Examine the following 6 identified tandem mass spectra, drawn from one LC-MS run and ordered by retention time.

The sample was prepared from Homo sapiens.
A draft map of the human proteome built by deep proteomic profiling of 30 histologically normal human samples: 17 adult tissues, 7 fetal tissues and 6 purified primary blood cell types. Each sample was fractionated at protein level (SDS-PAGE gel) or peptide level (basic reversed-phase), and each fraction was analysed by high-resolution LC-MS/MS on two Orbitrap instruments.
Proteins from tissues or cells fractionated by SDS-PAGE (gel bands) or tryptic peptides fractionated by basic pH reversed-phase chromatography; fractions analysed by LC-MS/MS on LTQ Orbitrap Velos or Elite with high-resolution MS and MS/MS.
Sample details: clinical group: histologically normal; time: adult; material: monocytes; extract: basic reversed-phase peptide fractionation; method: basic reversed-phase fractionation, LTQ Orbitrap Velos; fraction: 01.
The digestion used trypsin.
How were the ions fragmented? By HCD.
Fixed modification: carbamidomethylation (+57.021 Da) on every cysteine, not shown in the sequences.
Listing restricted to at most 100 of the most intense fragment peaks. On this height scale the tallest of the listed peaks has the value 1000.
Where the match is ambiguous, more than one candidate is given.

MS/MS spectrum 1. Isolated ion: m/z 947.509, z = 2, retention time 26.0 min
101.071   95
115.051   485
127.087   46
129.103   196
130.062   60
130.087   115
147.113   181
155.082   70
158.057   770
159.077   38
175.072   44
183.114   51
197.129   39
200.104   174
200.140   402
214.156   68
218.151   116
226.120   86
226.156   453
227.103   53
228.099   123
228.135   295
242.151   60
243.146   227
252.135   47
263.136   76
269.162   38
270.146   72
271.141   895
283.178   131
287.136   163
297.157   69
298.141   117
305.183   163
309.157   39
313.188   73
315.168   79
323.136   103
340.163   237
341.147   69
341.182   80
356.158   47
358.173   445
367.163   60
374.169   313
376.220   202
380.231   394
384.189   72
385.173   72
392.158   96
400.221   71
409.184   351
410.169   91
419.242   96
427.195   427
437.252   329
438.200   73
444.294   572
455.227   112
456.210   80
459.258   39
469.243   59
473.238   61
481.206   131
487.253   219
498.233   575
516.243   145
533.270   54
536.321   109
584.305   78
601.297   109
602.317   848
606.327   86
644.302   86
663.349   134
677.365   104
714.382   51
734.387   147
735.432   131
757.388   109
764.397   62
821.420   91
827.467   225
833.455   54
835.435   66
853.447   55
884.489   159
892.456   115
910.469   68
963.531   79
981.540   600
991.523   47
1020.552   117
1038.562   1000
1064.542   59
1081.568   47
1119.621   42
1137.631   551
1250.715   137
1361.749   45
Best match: [Carbamyl]-NISSAQIVGPGPKPEASAK
Match confidence: 99%
Calculated monoisotopic mass: 1892.9956 Da
Explained intensity: 70%
Explained peaks: y11 at 1038.562, b2 at 271.141, y6 at 602.317, b1 at 158.057, y10 at 981.540, b5-H2O at 498.233, y12 at 1137.631, int. PK at 226.156, b3 at 358.173, b4-H2O at 427.195, y2-H2O at 200.140, int. PGPK at 380.231, int. SSAQ at 374.169, b3-H2O at 340.163, a2 at 243.146, y8 at 827.467, y5-H2O at 487.253, y4 at 376.220, y1-H2O at 129.103, y1 at 147.113, int. AQ at 200.104, int. SAQ at 287.136, y3 at 305.183, y9 at 884.489, b5 at 516.243, y13 at 1250.715, int. GPK at 283.178, int. PEA at 298.141, y11-H2O at 1020.552, y2 at 218.151, y1-NH3 at 130.087, b7 at 757.388, Imm-Q at 101.071, int. PGPKPE at 606.327, b6 at 644.302, int. PEASA at 456.210, y10-H2O at 963.531, y6-H2O at 584.305, int. AQI at 313.188, int. PEAS at 385.173, int. SAQI at 400.221, int. GP at 155.082, b3-NH3 at 341.147, int. QI-CO at 214.156, int. QI at 242.151, a1 at 130.062, int. PE at 227.103, int. PGP at 252.135, int. GP-CO at 127.087, y14-NH3 at 1361.749, int. SS at 175.072, y12-H2O at 1119.621, int. GPGP at 309.157, int. SA at 159.077

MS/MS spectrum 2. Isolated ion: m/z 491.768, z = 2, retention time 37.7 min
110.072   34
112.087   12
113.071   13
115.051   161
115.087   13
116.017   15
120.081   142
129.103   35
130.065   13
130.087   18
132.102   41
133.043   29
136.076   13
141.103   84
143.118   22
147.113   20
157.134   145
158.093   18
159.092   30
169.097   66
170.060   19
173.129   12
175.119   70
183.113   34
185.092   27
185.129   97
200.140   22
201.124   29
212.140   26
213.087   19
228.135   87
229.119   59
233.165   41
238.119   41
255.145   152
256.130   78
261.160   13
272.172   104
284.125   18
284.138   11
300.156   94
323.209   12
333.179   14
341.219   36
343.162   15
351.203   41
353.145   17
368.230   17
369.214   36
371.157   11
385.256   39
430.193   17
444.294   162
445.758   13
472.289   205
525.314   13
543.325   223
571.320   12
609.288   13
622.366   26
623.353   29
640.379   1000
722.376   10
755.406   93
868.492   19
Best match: [Carbamyl]-ALDPASLPR
Match confidence: 99%
Calculated monoisotopic mass: 981.5243 Da
Explained intensity: 70%
Explained peaks: y6 at 640.379, y5 at 543.325, y4 at 472.289, b1 at 115.051, y2-NH3 at 255.145, y2 at 272.172, y7 at 755.406, b2 at 228.135, int. PA-CO at 141.103, int. PAS at 256.130, y1 at 175.119, int. PA at 169.097, int. LD at 229.119, int. PAS-H2O at 238.119, y3 at 385.256, int. PASL at 369.214, int. SL-H2O at 183.113, int. SL at 201.124, y6-NH3 at 623.353, int. DP-CO at 185.092, y6-H2O at 622.366, a2 at 200.140, int. DP at 213.087, y8 at 868.492, y1-NH3 at 158.093, int. DPA at 284.125, y3-NH3 at 368.230, b3 at 343.162, y5-H2O at 525.314, int. SL-CO at 173.129, Imm-R-NH3 at 112.087, int. DPAS at 371.157

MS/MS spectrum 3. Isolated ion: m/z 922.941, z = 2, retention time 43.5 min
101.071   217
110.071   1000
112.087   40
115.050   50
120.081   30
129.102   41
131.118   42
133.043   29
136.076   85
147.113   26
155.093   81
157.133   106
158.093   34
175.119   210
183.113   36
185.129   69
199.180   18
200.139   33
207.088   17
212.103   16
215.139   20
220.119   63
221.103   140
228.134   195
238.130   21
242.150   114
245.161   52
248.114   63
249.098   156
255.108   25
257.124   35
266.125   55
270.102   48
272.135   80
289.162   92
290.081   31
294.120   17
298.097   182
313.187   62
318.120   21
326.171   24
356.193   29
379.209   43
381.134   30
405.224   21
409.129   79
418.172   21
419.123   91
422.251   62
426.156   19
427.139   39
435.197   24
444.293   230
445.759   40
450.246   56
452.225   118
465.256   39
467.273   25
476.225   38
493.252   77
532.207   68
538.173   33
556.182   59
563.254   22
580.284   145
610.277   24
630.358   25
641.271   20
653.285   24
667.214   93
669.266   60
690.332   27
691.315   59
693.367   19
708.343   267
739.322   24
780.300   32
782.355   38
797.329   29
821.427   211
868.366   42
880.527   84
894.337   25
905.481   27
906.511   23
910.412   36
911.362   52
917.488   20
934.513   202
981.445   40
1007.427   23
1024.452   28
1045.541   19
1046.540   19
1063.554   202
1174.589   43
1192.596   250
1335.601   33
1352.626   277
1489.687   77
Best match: [Carbamyl]-ALQHCEELIQQYNR
Match confidence: 99%
Calculated monoisotopic mass: 1843.8635 Da
Explained intensity: 70%
Explained peaks: Imm-H at 110.071, y10 at 1352.626, y5 at 708.343, y9 at 1192.596, Imm-Q at 101.071, y6 at 821.427, y1 at 175.119, y7 at 934.513, y8 at 1063.554, b2 at 228.134, int. HC at 298.097, y4 at 580.284, y3 at 452.225, int. LQ at 242.150, y2 at 289.162, int. CEE at 419.123, Imm-Y at 136.076, y2-NH3 at 272.135, int. HCE-H2O at 409.129, b4 at 493.252, y11 at 1489.687, int. CEEL at 532.207, y5-NH3 at 691.315, int. HCEE at 556.182, int. QH at 266.125, b7 at 911.362, b1 at 115.050, int. HC-CO at 270.102, y9-H2O at 1174.589, int. LQH at 379.209, Imm-R-NH3 at 112.087, int. HCE at 427.139, a4 at 465.256, b4-NH3 at 476.225, int. QQ at 257.124, y1-NH3 at 158.093, a2 at 200.139, y10-NH3 at 1335.601, int. CE at 290.081, Imm-C(cam) at 133.043, b3 at 356.193, b8 at 1024.452, b7-NH3 at 894.337, b5 at 653.285, y3-NH3 at 435.197, b8-NH3 at 1007.427, y4-NH3 at 563.254, int. QH-CO at 238.130, y7-NH3 at 917.488, int. QHC at 426.156, y8-H2O 13C at 1046.540, y8-H2O at 1045.541

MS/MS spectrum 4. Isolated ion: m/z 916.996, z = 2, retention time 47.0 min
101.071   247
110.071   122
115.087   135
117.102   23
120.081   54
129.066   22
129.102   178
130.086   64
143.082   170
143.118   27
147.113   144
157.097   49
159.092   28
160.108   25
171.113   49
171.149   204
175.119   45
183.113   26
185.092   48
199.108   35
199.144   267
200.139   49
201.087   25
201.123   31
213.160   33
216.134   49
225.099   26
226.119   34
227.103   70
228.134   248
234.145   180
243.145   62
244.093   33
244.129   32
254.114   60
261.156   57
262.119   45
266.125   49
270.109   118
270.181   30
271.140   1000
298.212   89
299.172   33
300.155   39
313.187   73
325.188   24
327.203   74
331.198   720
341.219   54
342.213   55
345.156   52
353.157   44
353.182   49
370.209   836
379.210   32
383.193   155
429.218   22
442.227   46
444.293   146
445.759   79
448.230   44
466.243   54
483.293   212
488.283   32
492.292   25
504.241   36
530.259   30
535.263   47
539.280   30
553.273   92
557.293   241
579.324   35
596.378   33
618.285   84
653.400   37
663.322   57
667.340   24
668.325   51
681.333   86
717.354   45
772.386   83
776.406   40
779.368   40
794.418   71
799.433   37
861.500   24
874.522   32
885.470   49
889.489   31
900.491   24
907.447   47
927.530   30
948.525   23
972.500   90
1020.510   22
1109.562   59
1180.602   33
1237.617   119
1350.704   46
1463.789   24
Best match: [Carbamyl]-VQVLLGAHSLSQPEPSK
Match confidence: 99%
Calculated monoisotopic mass: 1831.9792 Da
Explained intensity: 70%
Explained peaks: b2 at 271.140, b3 at 370.209, y3 at 331.198, int. QV at 228.134, Imm-Q at 101.071, y5 at 557.293, b4 at 483.293, y2 at 234.145, y1-H2O at 129.102, b1 at 143.082, y1 at 147.113, a1 at 115.087, Imm-H at 110.071, y12 at 1237.617, y9 at 972.500, y7 at 772.386, y3-H2O at 313.187, int. PE at 227.103, y1-NH3 at 130.086, a2 at 243.145, b2-NH3 at 254.114, y10 at 1109.562, a3 at 342.213, int. QVL at 341.219, y6-NH3 at 668.325, y8 at 885.470, int. GAH at 266.125, int. LG at 171.113, y2-H2O at 216.134, int. PS-CO at 157.097, int. QV-CO at 200.139, b3-NH3 at 353.182, int. PS at 185.092, y13 at 1350.704, y4-H2O at 442.227, int. GAHS at 353.157, b6 at 653.400, int. PE-CO at 199.108, int. QP at 226.119, b5 at 596.378, y11 at 1180.602, int. VL at 213.160, int. LGAH at 379.210, int. SL at 201.123, y5-H2O at 539.280, int. LG-CO at 143.118, int. SL-H2O at 183.113, int. HS at 225.099, b8 at 861.500, y14 at 1463.789, y6-H2O at 667.340, b9 at 948.525, int. GA at 129.066

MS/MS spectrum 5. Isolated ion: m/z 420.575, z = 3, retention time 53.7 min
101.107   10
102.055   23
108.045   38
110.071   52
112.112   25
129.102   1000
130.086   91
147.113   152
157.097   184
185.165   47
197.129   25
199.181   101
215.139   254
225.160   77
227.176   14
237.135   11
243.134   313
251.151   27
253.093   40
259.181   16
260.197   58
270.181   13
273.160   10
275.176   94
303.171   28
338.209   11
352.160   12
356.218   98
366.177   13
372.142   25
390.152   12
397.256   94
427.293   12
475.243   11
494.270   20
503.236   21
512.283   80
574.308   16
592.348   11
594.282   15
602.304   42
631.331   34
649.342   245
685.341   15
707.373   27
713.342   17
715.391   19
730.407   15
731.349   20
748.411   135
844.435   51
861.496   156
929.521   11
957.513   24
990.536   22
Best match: [Carbamyl]-ILELVHDHLK
Match confidence: 99%
Calculated monoisotopic mass: 1258.7034 Da
Explained intensity: 80%
Explained peaks: a1 at 129.102, int. LE at 243.134, int. LE-CO at 215.139, y5 at 649.342, b1 at 157.097, y7 at 861.496, y1 at 147.113, y6 at 748.411, int. LEL at 356.218, y3 at 397.256, y1-NH3 at 130.086, y4 at 512.283, y2 at 260.197, Imm-H at 110.071, int. HD at 253.093, y5-H2O at 631.331, int. HL at 251.151, Imm-E at 102.055, y8 at 990.536, int. HDHL at 503.236, y4-H2O at 494.270, y6-H2O at 730.407, b2 at 270.181, int. DHL at 366.177, int. VHD at 352.160, int. HDH at 390.152, int. LEL-H2O at 338.209, int. VH at 237.135, Imm-K at 101.107

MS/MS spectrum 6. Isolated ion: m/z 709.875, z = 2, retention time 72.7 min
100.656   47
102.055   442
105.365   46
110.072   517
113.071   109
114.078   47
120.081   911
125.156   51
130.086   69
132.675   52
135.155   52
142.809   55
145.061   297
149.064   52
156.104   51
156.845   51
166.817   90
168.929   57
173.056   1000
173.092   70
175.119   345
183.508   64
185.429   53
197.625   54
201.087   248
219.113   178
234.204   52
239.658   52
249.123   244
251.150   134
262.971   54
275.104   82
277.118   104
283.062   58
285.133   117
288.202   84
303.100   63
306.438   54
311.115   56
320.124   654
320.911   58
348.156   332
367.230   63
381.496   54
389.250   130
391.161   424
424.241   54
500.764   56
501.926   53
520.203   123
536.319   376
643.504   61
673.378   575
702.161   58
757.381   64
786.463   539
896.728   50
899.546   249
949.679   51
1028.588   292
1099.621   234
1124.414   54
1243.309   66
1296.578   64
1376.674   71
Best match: [Carbamyl]-Q[Deamidated]FAEILHFTLR
Match confidence: 99%
Calculated monoisotopic mass: 1417.7354 Da
Explained intensity: 78%
Explained peaks: b1 at 173.056, Imm-F at 120.081, b2 at 320.124, y5 at 673.378, y6 at 786.463, Imm-H at 110.072, Imm-E at 102.055, b3 at 391.161, y4 at 536.319, y1 at 175.119, int. FAE at 348.156, a1 at 145.061, y8 at 1028.588, y7 at 899.546, int. AE at 201.087, int. FT at 249.123, y9 at 1099.621, int. FA at 219.113, int. LH at 251.150, y3 at 389.250, b4 at 520.203, int. HF at 285.133, y2 at 288.202, int. AE-CO at 173.092, b2-NH3 at 303.100